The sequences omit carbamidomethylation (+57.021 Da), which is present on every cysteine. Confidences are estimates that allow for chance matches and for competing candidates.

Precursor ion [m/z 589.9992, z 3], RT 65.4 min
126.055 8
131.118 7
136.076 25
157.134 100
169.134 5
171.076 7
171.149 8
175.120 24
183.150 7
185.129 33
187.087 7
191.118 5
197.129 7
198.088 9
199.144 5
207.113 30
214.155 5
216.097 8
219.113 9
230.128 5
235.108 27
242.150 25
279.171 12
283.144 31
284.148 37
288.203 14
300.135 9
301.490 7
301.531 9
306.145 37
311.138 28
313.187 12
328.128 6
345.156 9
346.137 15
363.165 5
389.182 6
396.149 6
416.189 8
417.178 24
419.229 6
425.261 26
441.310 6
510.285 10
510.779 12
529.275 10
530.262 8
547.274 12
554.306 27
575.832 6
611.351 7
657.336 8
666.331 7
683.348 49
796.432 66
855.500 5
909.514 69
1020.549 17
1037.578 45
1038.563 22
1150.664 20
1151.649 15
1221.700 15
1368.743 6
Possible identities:
1. ALQSFALQLLEEHLR | almost certain
Theoretical neutral mass: 1766.9679 Da
Precursor error: +4.4 ppm
Matched intensity: 68%
Backbone bonds with an ion: 12 of 14
From protein: Metal-sensitive transcriptional regulator (OGH68_17010, A0ABY6I7Q2)
Position in protein: 69-83
Taxon: Streptomyces peucetius
Observed mass: 1766.976 Da
Peak labels: {"157.134": "a2", "175.120": "y1", "185.129": "b2", "191.118": "int(FA-CO)", "198.088": "int(QS-H2O)", "207.113": "int(SF-CO)", "214.155": "int(LQ-CO)", "216.097": "int(QS)", "219.113": "int(FA)", "235.108": "int(SF)", "242.150": "int(LQ)", "288.203": "y2", "306.145": "int(SFA)", "313.187": "b3", "345.156": "int(QSF-H2O)", "363.165": "int(QSF)", "396.149": "int(EEH)", "419.229": "int(SFAL)", "425.261": "y3", "510.285": "y8-H2O++", "510.779": "y8-NH3++", "529.275": "b5-H2O", "530.262": "b5-NH3", "554.306": "y4", "575.832": "y9++", "611.351": "y10++", "666.331": "y5-NH3", "683.348": "y5", "796.432": "y6", "909.514": "y7", "1020.549": "y8-NH3", "1037.578": "y8", "1150.664": "y9", "1221.700": "y10"}

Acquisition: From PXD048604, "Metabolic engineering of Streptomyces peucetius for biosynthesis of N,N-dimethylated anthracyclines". Sample origin: Streptomyces peucetius subsp. caesius. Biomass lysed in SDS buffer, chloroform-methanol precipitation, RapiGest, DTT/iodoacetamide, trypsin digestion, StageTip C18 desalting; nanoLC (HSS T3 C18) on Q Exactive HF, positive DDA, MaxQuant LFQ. enzyme=trypsin. Instrument = Q Exactive HF; fragmentation = HCD.